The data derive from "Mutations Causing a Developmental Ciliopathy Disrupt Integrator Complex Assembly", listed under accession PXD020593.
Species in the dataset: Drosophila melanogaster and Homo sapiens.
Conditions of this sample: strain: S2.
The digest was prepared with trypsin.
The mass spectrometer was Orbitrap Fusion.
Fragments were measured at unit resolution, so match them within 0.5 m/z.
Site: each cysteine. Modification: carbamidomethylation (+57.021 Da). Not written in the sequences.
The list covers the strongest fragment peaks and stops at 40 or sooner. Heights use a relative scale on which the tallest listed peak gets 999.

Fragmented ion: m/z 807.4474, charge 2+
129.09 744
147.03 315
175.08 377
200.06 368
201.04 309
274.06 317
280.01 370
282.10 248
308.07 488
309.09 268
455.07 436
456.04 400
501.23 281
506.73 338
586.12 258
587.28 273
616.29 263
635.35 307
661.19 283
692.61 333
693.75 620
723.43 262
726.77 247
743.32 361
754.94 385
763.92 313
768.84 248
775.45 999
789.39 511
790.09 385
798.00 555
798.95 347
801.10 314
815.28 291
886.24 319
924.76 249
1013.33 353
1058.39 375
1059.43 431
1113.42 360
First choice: KVLCLSVAVGHVGM[Oxidation]K
Match confidence: 0.90
PTMs: oxidation on M14 | Molecular formula: C70H124N20O19S2 | Monoisotopic mass: 1612.8793 Da | From protein: Large ribosomal subunit protein uL1 (RpL10Ab, Q9VTP4) | Location: 161-175 | Organism: Drosophila melanogaster | Measured neutral mass: 1612.880 Da | Order not shown by the fragments: K1-V2, L3-C4, L5-A8, V9-G10, H11-G13
Peak labels: y1-H2O (129.09) | y1 (147.03) | a2 (200.06) | b4 (501.23) | a5 (586.12) | y5 (587.28) | b13^2 (661.19) | y13^2 (693.75) | y7 (743.32) | y11 (1113.42)